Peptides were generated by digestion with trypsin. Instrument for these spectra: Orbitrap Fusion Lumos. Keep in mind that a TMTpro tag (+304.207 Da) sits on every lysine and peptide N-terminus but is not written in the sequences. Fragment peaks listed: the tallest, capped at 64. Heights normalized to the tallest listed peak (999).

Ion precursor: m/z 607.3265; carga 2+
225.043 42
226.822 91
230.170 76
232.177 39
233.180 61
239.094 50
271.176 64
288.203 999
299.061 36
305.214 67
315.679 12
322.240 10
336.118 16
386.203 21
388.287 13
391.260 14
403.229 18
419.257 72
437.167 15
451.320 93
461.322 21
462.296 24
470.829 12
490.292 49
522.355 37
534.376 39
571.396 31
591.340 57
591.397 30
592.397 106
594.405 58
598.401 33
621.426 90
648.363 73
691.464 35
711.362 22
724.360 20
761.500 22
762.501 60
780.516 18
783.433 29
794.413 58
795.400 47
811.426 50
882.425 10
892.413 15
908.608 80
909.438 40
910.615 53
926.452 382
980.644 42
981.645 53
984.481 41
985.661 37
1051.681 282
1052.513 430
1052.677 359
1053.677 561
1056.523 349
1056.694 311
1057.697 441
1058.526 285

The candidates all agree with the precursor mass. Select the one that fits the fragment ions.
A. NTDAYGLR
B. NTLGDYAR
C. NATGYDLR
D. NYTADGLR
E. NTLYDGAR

C, which is NATGYDLR.

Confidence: 99%
Fragment annotation:
- y2, 288.203
- b6, 926.452
- b4, 648.363
- b1, 419.257
- intact tag, 305.214
- y2-NH3, 271.176
- b3, 591.340
- b5, 811.426
- b2, 490.292
- y7, 795.400
- a5, 783.433
- a2, 462.296
- y3-NH3, 386.203
- y6, 724.360
- y3, 403.229
- int GYD, 336.118
- int TGYD, 437.167
- a1, 391.260